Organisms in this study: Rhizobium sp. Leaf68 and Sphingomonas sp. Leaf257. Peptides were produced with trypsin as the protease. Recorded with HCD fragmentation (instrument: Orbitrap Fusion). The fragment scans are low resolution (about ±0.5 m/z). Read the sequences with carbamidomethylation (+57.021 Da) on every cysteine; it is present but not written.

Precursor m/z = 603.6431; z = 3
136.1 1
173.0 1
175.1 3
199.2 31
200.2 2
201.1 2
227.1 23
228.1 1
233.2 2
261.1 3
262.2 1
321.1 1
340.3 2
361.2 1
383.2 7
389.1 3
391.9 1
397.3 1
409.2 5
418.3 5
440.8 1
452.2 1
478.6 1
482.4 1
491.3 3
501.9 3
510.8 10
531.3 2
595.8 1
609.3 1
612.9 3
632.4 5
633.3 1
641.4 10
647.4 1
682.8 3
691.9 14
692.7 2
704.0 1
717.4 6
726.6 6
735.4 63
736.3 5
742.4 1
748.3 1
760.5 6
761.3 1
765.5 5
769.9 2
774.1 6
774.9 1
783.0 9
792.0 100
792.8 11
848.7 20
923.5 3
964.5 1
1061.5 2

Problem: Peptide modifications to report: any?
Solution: Negative.

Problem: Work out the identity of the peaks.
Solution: 175.1: y1 +R; 765.5: y6; 383.2: y6^2+; 491.3: y8^2+ +TD; 612.9: y10^2+ +NE; 641.4: y11^2+ +G; 735.4: y13^2+ +ST; 792.0: y14^2+ +L; 848.7: y15^2+ +L; 227.1: b2 +IL; 632.4: y11-H2O^2+; 682.8: y12-H2O^2+; 783.0: y14-H2O^2+; 199.2: a2; 691.9: y12^2+ or b13-H2O^2+

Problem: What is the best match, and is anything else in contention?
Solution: {"ILLSTGNETDRAEAYR": "confident"}

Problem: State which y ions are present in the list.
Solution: y1, y6, y8, y10, y11, y13, y14 and y15.